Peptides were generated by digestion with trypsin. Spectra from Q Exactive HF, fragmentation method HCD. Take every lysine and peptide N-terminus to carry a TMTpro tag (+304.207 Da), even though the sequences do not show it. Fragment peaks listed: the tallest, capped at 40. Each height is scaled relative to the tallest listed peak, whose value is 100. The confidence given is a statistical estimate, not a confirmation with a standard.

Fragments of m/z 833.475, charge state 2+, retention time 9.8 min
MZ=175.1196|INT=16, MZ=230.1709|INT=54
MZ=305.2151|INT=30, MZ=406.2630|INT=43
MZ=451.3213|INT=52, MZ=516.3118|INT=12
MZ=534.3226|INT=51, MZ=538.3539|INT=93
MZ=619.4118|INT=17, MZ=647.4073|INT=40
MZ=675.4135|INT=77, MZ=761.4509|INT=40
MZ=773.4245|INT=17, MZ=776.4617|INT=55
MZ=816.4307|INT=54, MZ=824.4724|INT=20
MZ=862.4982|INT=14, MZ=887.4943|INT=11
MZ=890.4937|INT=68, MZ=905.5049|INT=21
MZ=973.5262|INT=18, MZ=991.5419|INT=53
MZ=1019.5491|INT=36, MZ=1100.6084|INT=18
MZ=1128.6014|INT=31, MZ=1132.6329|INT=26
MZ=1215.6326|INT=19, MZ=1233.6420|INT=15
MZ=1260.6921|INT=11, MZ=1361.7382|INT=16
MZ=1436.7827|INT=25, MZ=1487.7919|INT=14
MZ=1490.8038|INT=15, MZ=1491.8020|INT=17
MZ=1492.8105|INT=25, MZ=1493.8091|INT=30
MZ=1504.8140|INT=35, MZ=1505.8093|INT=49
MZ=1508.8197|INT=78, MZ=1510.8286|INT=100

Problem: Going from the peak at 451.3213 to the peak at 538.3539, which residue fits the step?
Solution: Observed 87.0326, residue mass 87.0320, matched to serine (S).

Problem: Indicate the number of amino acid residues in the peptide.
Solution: The peptide is 9 residues long.

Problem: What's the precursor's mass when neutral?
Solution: 1664.935 Da = 2 × (m/z − 1.00728).

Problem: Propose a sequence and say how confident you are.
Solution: TQLNETHSK
Probability: 0.99

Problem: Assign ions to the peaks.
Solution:
y2: 538.3539
y3: 675.4135
b5: 890.4937
y4: 776.4617
b6: 991.5419
y1: 451.3213
b2: 534.3226
b1: 406.2630
b4: 761.4509
b3: 647.4073
y6: 1019.5491
b7: 1128.6014
cleaved tag: 305.2151
y7: 1132.6329
y5: 905.5049
precursor-H2O 2+: 824.4724
b8: 1215.6326
a7: 1100.6084
b6-H2O: 973.5262
a3: 619.4118
a5: 862.4982
b2-H2O: 516.3118
y5-H2O: 887.4943
y8: 1260.6921